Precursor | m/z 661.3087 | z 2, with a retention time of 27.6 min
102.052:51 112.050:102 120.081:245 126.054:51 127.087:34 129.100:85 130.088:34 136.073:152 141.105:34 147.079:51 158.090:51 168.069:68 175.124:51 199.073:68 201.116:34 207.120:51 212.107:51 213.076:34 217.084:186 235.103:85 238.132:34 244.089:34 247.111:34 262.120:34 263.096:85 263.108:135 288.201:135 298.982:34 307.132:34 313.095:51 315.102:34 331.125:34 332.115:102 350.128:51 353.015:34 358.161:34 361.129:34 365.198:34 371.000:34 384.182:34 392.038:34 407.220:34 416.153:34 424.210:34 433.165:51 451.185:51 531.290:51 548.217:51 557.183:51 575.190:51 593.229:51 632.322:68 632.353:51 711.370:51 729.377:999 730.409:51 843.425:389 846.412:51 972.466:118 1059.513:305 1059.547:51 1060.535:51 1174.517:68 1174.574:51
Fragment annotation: 288.201 is y2 +LR | 531.290 is y4 +NE | 632.322 is y5 +T | 729.377 is y6 +P | 365.198 is y6(2+) | 843.425 is y7 +N | 972.466 is y8 +E | 1059.513 is y9 +S | 1174.517 is y10 +D | 263.096 is b2 +FD | 350.128 is b3 +S | 593.229 is b5 +EN | 158.090 is y1-NH3 | 711.370 is y6-H2O | 332.115 is b3-H2O | 235.103 is a2 | 244.089 is int(EN) | 120.081 is imm F
Possible identities:
* FDSENPTNELR	0.99
PTMs: none; Chemical formula: C55H84N16O22; Theoretical neutral mass: 1320.5946 Da; Precursor error: +6.2 ppm; Intensity explained: 55%; Backbone bonds with an ion: 8 of 10; Observed mass: 1320.603 Da; Order not fixed by the main ion series: N8-E9, L10-R11

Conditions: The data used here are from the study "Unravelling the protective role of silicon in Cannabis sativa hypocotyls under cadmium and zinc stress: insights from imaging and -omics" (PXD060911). The sample analysed here came from Cannabis sativa. Proteins were cut into peptides with trypsin. For these measurements the instrument was TripleTOF 6600 and fragmentation was done by CID.